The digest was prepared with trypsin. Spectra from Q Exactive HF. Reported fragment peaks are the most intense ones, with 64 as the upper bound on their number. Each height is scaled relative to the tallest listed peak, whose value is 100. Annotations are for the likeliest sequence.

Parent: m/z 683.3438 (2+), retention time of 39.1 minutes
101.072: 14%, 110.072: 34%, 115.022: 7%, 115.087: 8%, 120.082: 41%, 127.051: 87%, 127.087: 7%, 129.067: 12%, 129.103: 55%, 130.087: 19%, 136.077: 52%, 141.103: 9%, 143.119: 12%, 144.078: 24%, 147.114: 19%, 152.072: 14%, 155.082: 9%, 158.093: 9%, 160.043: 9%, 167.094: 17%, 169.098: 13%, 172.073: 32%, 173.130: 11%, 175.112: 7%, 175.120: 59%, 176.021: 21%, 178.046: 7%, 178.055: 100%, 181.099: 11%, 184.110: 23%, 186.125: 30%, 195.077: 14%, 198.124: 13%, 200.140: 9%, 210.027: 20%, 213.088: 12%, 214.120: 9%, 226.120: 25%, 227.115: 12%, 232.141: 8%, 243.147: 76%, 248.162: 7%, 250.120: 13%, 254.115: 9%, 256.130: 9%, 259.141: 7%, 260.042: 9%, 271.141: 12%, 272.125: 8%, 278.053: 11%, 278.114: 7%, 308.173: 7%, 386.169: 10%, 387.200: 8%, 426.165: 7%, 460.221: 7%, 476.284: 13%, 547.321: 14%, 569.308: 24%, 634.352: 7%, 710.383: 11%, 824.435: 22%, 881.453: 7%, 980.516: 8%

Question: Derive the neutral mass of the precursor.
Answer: It comes to 1364.673 Da, via (m/z − 1.00728) × 2.

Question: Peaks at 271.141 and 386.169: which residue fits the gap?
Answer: For a gap of 115.028, the match is aspartate (D), with residue mass 115.027.

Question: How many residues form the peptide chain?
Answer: Residue count: 12.

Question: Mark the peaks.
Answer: 175.12 -> y1 +R, 476.28 -> y4 +SIT, 547.32 -> y5 +A, 710.38 -> y6 +Y, 824.44 -> y7 +N, 980.52 -> y9 +GV, 172.07 -> b1 +[Carbamidomethyl]-N, 271.14 -> b2 +V, 386.17 -> b3 +D, 158.09 -> y1-NH3, 259.14 -> y2-NH3, 254.12 -> b2-NH3, 426.17 -> b4-NH3, 144.08 -> a1, 243.15 -> a2, 272.13 -> VDG internal, 136.08 -> imm. Y

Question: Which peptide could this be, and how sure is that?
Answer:
  [Carbamidomethyl]-NVDGVNYASITR (probable)